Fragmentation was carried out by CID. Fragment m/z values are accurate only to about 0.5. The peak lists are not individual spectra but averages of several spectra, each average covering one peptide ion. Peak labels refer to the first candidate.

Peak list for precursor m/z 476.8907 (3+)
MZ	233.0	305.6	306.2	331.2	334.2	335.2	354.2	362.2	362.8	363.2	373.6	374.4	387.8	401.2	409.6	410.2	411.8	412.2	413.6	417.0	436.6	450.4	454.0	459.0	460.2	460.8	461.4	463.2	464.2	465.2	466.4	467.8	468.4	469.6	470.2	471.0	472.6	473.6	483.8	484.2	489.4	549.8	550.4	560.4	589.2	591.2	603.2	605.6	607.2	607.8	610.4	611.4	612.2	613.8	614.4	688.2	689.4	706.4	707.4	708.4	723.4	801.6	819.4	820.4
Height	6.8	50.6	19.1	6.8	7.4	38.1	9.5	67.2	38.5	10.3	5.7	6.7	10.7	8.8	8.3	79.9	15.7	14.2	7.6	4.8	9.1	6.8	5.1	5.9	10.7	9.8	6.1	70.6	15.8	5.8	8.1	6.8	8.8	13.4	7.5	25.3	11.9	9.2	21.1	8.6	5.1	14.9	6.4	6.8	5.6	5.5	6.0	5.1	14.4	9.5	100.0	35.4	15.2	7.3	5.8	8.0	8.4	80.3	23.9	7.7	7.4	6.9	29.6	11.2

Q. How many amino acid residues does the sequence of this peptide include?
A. The peptide is 11 residues long.

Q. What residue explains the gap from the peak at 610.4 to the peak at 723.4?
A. Gap 113.0: leucine or isoleucine (L/I), residue mass 113.1.

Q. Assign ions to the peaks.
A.
y2 +C(+57.02)R: 335.2
y3 +Q: 463.2
y4 +F: 610.4
y4++: 305.6
y5 +L: 723.4
y5++: 362.2
y6++ +V: 411.8
y8++ +FE: 549.8
y9++ +Q: 613.8
b3 +DSQ: 331.2
b5 +FE: 607.2
b6 +V: 706.4
b7 +L: 819.4
b7++: 410.2
b8++ +F: 483.8
b4-H2O: 460.2
b7-H2O++: 401.2
p-H2O+++: 471.0
y3 isotope: 464.2
y4 isotope: 611.4
b6 isotope: 707.4
b7 isotope: 820.4

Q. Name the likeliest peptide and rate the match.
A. DSQFEVLFQC(+57.02)R
Match confidence: confident